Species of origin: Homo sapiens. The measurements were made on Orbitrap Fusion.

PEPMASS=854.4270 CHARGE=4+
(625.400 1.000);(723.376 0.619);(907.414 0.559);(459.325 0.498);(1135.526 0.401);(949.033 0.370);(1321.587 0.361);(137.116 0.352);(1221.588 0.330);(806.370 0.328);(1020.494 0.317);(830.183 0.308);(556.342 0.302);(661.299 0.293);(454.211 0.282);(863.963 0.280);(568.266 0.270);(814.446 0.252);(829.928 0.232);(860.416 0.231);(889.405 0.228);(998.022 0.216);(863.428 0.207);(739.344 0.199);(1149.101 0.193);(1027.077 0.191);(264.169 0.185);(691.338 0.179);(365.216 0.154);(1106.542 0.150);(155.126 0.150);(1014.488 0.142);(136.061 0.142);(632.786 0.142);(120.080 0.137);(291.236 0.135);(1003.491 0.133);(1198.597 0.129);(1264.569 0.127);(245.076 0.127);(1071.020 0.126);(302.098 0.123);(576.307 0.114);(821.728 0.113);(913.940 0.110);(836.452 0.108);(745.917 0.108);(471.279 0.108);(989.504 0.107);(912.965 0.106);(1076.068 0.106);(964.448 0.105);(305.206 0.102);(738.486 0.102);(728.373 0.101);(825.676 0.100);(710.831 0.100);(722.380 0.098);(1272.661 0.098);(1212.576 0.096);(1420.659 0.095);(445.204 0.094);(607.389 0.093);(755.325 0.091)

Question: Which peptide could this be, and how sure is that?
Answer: R[Label:13C(6)15N(4)]PTPNDDTLDEGVGLVHSNIATEHIPS[Phospho]PAK[Label:13C(6)15N(2)]K[Label:13C(6)15N(2)]
ID confidence: 0.98

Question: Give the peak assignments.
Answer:
- 137.116: y1-H2O
- 155.126: y1
- 245.076: int DE
- 264.169: b2
- 291.236: y2
- 302.098: int DEG
- 305.206: int PAK[Label:13C(6)15N(2)]
- 365.216: b3
- 445.204: b8-H2O²⁺
- 454.211: b8²⁺
- 459.325: y4
- 568.266: b10²⁺
- 576.307: b5
- 625.400: y6-H3PO4
- 632.786: b11²⁺
- 661.299: b12²⁺
- 691.338: b6
- 710.831: b13²⁺
- 723.376: y6
- 738.486: y7-H3PO4
- 739.344: b14²⁺
- 745.917: y14-H3PO4²⁺
- 806.370: b7
- 814.446: y15-H3PO4²⁺
- 829.928: precursor-H3PO4⁴⁺
- 830.183: precursor-H3PO4⁴⁺ iso1
- 836.452: y7
- 860.416: b24³⁺
- 863.428: y15²⁺
- 889.405: b8-H2O
- 907.414: b8
- 912.965: y16²⁺
- 913.940: b17²⁺
- 949.033: y18-H3PO4²⁺
- 989.504: y18-NH3²⁺
- 998.022: y18²⁺
- 1014.488: b19²⁺
- 1020.494: b9
- 1027.077: y20-H3PO4²⁺
- 1071.020: b20²⁺
- 1076.068: y20²⁺
- 1106.542: b21²⁺
- 1135.526: b10
- 1149.101: y22-H3PO4²⁺
- 1212.576: b23-H2O²⁺
- 1221.588: b23²⁺
- 1264.569: b11
- 1321.587: b12
- 1420.659: b13

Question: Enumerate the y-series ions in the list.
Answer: y1, y2, y4, y6, y7, y15, y16, y18 and y20.

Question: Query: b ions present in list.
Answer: b2, b3, b5, b6, b7, b8, b9, b10, b11, b12, b13, b14, b17, b19, b20, b21, b23 and b24.

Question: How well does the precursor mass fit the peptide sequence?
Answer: That is an error of -1.1 ppm, since the calculated m/z is 854.4279.

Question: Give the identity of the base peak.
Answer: It is y6-H3PO4 at m/z 625.400: the last 6 residues (PSPAKK), charge 1+ after loss of phosphoric acid.